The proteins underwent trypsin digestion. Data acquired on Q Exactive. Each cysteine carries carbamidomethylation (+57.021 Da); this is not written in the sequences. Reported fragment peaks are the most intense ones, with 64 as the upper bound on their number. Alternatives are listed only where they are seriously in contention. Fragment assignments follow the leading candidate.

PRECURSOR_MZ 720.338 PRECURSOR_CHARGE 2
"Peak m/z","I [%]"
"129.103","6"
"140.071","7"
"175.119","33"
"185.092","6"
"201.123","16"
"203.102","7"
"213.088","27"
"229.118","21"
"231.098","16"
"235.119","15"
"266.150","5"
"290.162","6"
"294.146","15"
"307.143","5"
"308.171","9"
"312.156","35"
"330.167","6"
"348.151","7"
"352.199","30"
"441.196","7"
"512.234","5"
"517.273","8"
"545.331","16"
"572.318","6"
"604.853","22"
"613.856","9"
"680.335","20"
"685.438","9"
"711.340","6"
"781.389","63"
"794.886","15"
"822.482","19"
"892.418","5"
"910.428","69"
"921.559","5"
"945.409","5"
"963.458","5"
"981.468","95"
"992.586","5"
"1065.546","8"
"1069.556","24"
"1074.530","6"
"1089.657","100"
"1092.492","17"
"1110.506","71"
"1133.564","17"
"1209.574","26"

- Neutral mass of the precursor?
  The value is 1438.661 Da, the product of (m/z − 1.00728) and 2.

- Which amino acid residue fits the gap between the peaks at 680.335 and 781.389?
  That is a gap of 101.054, so it matches threonine (T) (residue mass 101.048).

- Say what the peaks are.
  m/z 981.468: y8
m/z 1110.506: y9
m/z 910.428: y7
m/z 781.389: y6
m/z 312.156: b3-H2O
m/z 175.119: y1
m/z 213.088: b2-H2O
m/z 1209.574: y10
m/z 229.118: internal VE
m/z 680.335: y5
m/z 1092.492: y9-H2O
m/z 231.098: b2
m/z 201.123: internal TV
m/z 517.273: y4
m/z 203.102: a2
m/z 441.196: b4-H2O
m/z 330.167: b3
m/z 711.340: parent-H2O^2+
m/z 512.234: b5-H2O
m/z 963.458: y8-H2O
m/z 892.418: y7-H2O

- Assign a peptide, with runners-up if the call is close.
  ETVEAETYNLDR - high, 99%
Probable second peptide in the scan: TLHPAVHGGLLAVR/2 at m/z 720.93, with b3 352.199, y7 685.438, y9 921.559, y11 1089.657